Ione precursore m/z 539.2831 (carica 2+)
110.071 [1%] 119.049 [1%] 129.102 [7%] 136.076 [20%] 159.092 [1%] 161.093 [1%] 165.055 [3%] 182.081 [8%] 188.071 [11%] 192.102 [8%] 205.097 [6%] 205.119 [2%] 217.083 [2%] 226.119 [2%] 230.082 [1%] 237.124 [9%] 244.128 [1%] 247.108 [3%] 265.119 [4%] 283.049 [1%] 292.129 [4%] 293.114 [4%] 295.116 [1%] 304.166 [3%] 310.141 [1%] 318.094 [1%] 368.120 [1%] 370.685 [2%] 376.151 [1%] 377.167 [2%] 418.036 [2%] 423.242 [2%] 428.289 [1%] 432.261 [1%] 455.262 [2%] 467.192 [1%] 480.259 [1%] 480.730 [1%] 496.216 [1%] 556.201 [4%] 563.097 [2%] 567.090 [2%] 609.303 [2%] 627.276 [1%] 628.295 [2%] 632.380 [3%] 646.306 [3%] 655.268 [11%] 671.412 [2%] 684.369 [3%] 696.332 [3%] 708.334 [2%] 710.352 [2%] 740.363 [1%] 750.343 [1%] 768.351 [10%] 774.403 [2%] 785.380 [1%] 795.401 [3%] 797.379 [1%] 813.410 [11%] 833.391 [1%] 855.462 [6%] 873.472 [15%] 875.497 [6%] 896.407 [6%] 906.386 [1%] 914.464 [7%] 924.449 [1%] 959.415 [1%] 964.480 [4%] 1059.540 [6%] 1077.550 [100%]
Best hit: SDDKTVKVW [99%]
Modified residues: none; Calculated monoisotopic mass: 1076.5502 Da; Backbone bonds with an ion: 6 of 8; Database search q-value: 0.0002; From protein: POC1 centriolar protein homolog A (POC1A, Q8NBT0); Location: 122-130; Species: Homo sapiens; Neutral mass: 1076.552 Da; Order taken from the database: S1-D2, T5-V6
Peaks accounted for: 159.092 immonium W, 205.097 y1+, 265.119 b5-H2O++, 304.166 y2+, 318.094 b3+, 432.261 y3+, 628.295 b6-H2O+, 632.380 y5+, 646.306 b6+, 774.403 b7+, 855.462 b8-H2O+, 873.472 b8+, 875.497 y7+

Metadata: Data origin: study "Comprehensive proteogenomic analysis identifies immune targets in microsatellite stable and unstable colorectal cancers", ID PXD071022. The sample comes from Homo sapiens. The sample: material: primary tumor tissue (colon); clinical group: colorectal signet ring cell carcinoma; extract: HLA class I peptides (W6/32 immunoprecipitation). Was there a digestion step? No, the peptides were measured without protease treatment. Acquired on Orbitrap Ascend.